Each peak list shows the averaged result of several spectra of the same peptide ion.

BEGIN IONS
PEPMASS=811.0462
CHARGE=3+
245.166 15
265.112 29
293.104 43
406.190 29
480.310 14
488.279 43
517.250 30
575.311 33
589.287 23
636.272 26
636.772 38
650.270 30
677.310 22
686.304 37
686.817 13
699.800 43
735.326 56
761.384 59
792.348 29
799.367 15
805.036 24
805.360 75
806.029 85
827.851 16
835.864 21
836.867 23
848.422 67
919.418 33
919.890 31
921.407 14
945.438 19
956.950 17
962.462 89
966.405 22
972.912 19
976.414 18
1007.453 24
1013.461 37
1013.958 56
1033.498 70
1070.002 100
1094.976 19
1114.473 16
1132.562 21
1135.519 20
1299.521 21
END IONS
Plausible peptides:
1. YELDDSDKFWVANSWSPFPK 0.99
Modified residues: none; Share of listed intensity explained: 68%; Order not fixed by the main ion series: Y1-E2, D4-K8, F9-W10, P17-K20
Fragment assignments:
265.112,a2
293.104,b2
406.190,b3
488.279,y4
517.250,y9++
575.311,y5
650.270,b10++
699.800,b11++
735.326,b12++
761.384,y6
792.348,b13++
805.036,precursor-H2O+++
805.360,precursor-NH3+++
835.864,b14++
848.422,y7
919.890,b15-H2O++
945.438,y8-NH3
962.462,y8
966.405,b8
1013.461,y17++
1013.958,y17++ 13C
1033.498,y9
1070.002,y18++
1132.562,y10
1299.521,b10

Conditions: The sample comes from Zea mays. Tandem mass spectra were obtained by CID.